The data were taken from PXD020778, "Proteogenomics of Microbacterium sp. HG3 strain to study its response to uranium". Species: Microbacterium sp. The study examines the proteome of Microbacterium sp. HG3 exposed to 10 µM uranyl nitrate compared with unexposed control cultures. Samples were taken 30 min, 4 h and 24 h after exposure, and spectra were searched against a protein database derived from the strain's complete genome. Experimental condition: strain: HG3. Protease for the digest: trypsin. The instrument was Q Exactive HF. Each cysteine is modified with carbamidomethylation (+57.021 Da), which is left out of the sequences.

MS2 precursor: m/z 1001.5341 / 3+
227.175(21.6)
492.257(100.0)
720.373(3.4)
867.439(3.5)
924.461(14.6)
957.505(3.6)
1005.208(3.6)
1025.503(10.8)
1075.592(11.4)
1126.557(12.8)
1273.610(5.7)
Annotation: 227.175 (b2+), 492.257 (y4+), 720.373 (y6+), 867.439 (y7+), 924.461 (y8+), 1025.503 (y9+), 1075.592 (b10+), 1126.557 (y10+), 1273.610 (y11+)
Plausible peptides: {"ILFGTQASTRPPTFVLFTTGFLDPGYR": 0.90}
PTMs: none
Calculated monoisotopic mass: 3001.5702 Da
Precursor mass error: +3.4 ppm
Intensity explained: 96%
Bonds covered: 9 of 26
Protein: GTPase Der (der, A0A4Y4BCM1)
Location: 450-476
Observed mass: 3001.580 Da
Residues the ladder does not order: F3-R10, P11-L16, L22-D23, P24-R27